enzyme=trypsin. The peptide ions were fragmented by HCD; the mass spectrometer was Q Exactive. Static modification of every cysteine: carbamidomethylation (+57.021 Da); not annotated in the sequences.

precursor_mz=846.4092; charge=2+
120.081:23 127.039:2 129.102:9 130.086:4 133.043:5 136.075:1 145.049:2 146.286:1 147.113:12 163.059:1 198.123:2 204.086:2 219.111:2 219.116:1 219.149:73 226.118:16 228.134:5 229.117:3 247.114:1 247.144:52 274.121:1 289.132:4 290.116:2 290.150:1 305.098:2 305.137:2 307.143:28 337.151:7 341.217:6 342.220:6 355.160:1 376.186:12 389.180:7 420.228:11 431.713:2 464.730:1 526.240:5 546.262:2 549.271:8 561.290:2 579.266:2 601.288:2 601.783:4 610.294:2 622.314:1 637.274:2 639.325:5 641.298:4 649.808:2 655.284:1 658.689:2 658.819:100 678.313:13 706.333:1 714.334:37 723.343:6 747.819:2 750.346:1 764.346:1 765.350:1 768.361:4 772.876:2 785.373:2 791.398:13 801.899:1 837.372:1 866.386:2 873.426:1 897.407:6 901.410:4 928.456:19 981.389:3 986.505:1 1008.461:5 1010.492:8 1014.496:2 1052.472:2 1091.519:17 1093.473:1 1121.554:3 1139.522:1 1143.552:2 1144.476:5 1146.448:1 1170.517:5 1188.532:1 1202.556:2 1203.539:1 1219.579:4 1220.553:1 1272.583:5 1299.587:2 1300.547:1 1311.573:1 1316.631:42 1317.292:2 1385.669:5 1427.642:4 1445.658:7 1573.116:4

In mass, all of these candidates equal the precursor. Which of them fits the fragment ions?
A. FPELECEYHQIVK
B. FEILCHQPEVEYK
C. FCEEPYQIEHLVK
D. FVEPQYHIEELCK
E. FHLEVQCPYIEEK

Pick D, FVEPQYHIEELCK. Per candidate, the matched b and y ions number 2 for A, 3 for B, 2 for C, 24 for D and 2 for E.

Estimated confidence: 99%
Fragment matches: 147.113 -> y1, 307.143 -> y2, 420.228 -> y3, 549.271 -> y4, 678.313 -> y5, 791.398 -> y6, 928.456 -> y7, 464.730 -> y7 2+, 1091.519 -> y8, 546.262 -> y8 2+, 1219.579 -> y9, 610.294 -> y9 2+, 1316.631 -> y10, 658.819 -> y10 2+, 1445.658 -> y11, 723.343 -> y11 2+, 772.876 -> y12 2+, 247.144 -> b2, 376.186 -> b3, 901.410 -> b7, 1014.496 -> b8, 1143.552 -> b9, 1272.583 -> b10, 1385.669 -> b11, 129.102 -> y1-H2O, 130.086 -> y1-NH3, 289.132 -> y2-H2O, 290.116 -> y2-NH3, 1202.556 -> y9-NH3, 601.783 -> y9-NH3 2+, 649.808 -> y10-H2O 2+, 714.334 -> y11-H2O 2+, 764.346 -> b12-H2O 2+, 219.149 -> a2, 873.426 -> a7, 986.505 -> a8, 198.123 -> internal PQ-CO, 226.118 -> internal PQ, 229.117 -> internal VE, 274.121 -> internal LC, 337.151 -> internal EPQ-H2O, 355.160 -> internal EPQ, 389.180 -> internal PQY, 526.240 -> internal PQYH, 639.325 -> internal PQYHI, 120.081 -> F immonium, 133.043 -> C(cam) immonium, 136.075 -> Y immonium